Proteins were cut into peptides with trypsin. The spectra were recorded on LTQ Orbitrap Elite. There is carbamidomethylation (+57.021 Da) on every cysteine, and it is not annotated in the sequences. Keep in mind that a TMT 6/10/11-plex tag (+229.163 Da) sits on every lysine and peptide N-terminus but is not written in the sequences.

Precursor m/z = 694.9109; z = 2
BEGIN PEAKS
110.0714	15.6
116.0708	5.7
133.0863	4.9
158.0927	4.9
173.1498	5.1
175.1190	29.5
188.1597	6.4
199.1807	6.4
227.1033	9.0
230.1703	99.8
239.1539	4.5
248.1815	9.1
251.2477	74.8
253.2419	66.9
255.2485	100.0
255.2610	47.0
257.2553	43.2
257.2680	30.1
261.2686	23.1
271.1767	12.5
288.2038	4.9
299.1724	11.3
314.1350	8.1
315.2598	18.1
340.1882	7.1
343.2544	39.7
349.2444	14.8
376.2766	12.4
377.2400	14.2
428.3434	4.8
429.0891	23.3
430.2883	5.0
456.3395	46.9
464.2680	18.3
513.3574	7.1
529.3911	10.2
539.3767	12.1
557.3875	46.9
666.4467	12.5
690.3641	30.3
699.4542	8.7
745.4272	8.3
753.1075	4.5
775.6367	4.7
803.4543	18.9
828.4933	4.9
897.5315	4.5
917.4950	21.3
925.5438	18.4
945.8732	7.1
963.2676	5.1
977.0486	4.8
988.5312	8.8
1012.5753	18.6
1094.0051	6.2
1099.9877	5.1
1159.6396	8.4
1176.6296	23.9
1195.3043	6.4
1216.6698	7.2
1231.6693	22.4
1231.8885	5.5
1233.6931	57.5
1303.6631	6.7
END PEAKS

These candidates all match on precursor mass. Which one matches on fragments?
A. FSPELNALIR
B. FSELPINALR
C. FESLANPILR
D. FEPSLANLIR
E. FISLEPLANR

A, FSPELNALIR. Matched b and y ions stand at 12 for A, 7 for B, 5 for C, 8 for D and 3 for E.

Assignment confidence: 99%
Ion assignments:
158.0927	y1-17
175.1190	y1
230.1703	whole tag
271.1767	y2-17
288.2038	y2
349.2444	a1
377.2400	b1
464.2680	b2
690.3641	b4
699.4542	y6
803.4543	b5
828.4933	y7
917.4950	b6
925.5438	y8
988.5312	b7
1012.5753	y9